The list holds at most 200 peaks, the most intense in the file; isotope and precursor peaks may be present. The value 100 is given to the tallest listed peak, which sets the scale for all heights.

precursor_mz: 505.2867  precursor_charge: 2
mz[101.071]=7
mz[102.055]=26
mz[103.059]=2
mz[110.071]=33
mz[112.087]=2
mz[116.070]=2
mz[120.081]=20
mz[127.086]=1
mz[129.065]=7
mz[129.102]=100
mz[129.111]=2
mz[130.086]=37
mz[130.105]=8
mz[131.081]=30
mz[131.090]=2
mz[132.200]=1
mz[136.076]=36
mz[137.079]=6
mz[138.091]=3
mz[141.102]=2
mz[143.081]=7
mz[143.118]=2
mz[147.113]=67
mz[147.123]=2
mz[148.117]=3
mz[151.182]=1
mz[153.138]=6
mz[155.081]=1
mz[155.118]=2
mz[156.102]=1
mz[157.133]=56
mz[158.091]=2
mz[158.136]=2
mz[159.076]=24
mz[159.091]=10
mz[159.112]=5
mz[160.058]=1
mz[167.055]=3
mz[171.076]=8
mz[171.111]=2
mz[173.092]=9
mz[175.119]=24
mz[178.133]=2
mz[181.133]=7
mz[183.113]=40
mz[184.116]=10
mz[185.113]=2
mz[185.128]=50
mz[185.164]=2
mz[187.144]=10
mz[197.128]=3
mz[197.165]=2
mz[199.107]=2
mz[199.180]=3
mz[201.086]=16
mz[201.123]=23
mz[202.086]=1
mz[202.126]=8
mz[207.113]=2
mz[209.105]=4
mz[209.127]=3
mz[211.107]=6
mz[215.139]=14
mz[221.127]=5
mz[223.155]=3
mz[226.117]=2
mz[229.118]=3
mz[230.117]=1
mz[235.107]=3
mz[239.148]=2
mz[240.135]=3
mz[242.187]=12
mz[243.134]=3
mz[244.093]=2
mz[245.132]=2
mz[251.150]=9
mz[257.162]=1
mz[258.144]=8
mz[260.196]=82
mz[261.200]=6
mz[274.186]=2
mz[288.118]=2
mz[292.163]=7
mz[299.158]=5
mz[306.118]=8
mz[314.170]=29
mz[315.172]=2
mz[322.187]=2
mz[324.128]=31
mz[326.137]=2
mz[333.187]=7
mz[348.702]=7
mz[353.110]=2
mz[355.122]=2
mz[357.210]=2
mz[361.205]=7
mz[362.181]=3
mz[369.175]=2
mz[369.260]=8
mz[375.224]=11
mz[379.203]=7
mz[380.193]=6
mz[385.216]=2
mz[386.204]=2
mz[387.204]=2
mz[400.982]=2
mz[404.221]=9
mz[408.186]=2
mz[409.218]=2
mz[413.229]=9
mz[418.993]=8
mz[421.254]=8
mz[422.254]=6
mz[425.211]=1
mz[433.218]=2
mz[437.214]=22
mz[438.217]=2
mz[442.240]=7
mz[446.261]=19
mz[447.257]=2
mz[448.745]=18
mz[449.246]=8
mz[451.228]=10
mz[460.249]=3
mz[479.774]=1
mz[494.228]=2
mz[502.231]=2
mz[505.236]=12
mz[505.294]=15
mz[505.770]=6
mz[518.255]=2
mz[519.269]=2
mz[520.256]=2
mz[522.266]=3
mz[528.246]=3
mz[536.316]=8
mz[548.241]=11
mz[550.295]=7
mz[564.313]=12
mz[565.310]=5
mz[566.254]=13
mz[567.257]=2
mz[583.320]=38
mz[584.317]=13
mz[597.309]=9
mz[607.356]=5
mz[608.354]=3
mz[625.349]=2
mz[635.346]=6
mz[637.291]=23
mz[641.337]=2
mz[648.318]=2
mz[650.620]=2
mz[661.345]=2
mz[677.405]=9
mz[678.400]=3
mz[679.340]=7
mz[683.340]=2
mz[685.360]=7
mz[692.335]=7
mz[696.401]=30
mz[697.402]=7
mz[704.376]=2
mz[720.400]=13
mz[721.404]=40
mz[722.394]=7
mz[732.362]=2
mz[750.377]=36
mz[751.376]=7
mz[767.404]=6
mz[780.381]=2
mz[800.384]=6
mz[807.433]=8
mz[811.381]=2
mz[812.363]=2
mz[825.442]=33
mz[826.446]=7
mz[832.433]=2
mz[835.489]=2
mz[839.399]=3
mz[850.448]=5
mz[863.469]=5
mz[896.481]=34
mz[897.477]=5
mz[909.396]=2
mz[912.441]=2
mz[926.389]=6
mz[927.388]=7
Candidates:
1) LAELHADLK: very high, 99%
Modifications: none
Calculated mass: 1008.5604 Da
Share of listed intensity explained: 58%
Bonds covered: 8 of 8
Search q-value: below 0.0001
Matched peaks: 147.113 = y1+ | 260.196 = y2+ | 375.224 = y3+ | 446.261 = y4+ | 583.320 = y5+ | 292.163 = y5++ | 696.401 = y6+ | 348.702 = y6++ | 825.442 = y7+ | 413.229 = y7++ | 896.481 = y8+ | 448.745 = y8++ | 185.128 = b2+ | 314.170 = b3+ | 564.313 = b5+ | 635.346 = b6+ | 750.377 = b7+ | 863.469 = b8+ | 129.102 = y1-H2O+ | 130.086 = y1-NH3+ | 242.187 = y2-H2O+ | 357.210 = y3-H2O+ | 807.433 = y7-H2O+ | 404.221 = y7-H2O++ | 732.362 = b7-H2O+ | 157.133 = a2+ | 536.316 = a5+ | 607.356 = a6+ | 173.092 = internal AE-CO | 201.086 = internal AE | 201.123 = internal DL-CO | 215.139 = internal EL-CO | 223.155 = internal LH-CO | 229.118 = internal DL | 243.134 = internal EL | 251.150 = internal LH | 322.187 = internal LHA | 324.128 = internal HAD | 362.181 = internal ELH-H2O | 380.193 = internal ELH | 437.214 = internal LHAD | 451.228 = internal AELH | 102.055 = E immonium | 110.071 = H immonium | 103.059 = E immonium 13C | 130.105 = y1-H2O+ 13C | 131.090 = y1-NH3+ 13C | 148.117 = y1+ 13C | 158.136 = a2+ 13C | 202.126 = internal DL-CO 13C | 261.200 = y2+ 13C | 315.172 = b3+ 13C | 438.217 = internal LHAD 13C | 449.246 = y8++ 13C | 608.354 = a6+ 13C | 697.402 = y6+ 13C | 751.376 = b7+ 13C | 826.446 = y7+ 13C | 897.477 = y8+ 13C

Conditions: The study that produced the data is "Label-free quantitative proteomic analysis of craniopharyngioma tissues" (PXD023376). The origin of the sample is Homo sapiens. Experimental condition: material: tumor tissue; clinical group: adamantinomatous craniopharyngioma. The proteins underwent trypsin digestion. For these measurements the instrument was Q Exactive Plus and fragmentation was done by HCD.